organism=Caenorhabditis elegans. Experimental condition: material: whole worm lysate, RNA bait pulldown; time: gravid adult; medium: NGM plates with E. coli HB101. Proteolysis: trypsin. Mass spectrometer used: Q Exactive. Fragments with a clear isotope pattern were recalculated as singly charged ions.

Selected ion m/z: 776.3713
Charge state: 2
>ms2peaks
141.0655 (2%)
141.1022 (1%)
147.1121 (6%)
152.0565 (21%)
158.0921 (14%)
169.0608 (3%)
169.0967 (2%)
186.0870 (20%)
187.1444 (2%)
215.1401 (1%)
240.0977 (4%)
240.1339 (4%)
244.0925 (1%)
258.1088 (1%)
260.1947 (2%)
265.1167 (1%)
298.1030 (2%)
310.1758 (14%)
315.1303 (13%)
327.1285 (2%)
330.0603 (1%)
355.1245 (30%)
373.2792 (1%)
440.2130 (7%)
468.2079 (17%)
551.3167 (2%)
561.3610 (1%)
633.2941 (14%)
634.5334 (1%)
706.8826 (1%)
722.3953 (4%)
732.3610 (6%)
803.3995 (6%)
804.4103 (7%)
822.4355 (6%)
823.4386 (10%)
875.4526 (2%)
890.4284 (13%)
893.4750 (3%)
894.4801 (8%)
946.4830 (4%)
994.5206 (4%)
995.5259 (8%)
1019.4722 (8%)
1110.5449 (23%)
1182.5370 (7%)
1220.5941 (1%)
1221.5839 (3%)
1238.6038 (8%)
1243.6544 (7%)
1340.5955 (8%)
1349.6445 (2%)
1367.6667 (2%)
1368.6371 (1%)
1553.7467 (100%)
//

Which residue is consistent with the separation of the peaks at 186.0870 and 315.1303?
The peaks are 129.0433 apart, matching glutamate (E) with residue mass 129.0426.

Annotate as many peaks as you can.
y1 at 147.1121 | y2 at 260.1947 | y3 at 373.2792 | y5 at 561.3610 | y7 at 822.4355 | y8 at 893.4750 | y9 at 994.5206 | b2 at 186.0870 | b3 at 315.1303 | b2-NH3 at 169.0608 | b3-NH3 at 298.1030 | a2 at 158.0921

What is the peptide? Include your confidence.
1. NAEQDTATC(cam)STLLK (near certain, 99%)

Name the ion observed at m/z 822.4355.
Identity of m/z 822.4355: y7 - the last 7 residues (TCSTLLK), charge 1+.

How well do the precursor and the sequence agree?
The calculated m/z equals 776.3696; accordingly, the error equals +2.2 ppm.

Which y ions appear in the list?
y1, y2, y3, y5, y7, y8 and y9.